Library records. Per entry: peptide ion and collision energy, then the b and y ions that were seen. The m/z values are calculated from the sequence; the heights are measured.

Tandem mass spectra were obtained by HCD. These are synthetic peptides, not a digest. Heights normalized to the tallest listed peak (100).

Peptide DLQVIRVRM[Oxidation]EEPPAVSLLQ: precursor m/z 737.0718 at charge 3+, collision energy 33
147.076 100 y1
229.118 2 b2
260.160 36 y2
357.177 1 b3
373.245 1 y3
628.843 2 b10++
693.358 15 y12++
741.890 5 b12++
742.893 2 y13++
825.935 20 b14++
875.469 11 b15++
918.985 30 b16++
953.530 1 y9
975.527 29 b17++
1032.070 16 b18++

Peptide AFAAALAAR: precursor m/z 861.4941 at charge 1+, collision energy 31
175.119 100 y1
246.156 13 y2
290.150 32 b3
317.193 9 y3
361.187 57 b4
430.277 10 y4
432.224 96 b5
545.308 65 b6
572.352 10 y6
616.345 35 b7
687.382 13 b8

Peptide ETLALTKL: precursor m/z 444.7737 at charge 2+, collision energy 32
132.102 13 y1
231.098 100 b2
260.197 51 y2
273.186 3 y5++
344.182 18 b3
361.245 40 y3
415.219 5 b4
474.329 26 y4
545.366 42 y5
658.450 43 y6

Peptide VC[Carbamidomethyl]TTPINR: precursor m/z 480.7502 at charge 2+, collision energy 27
175.119 2 y1
250.153 8 y4++
260.106 48 b2
289.162 2 y2
300.677 2 y5++
361.154 5 b3
402.246 2 y3
431.216 26 y7++
462.202 1 b4
499.299 53 y4
600.346 26 y5
701.394 100 y6
861.425 11 y7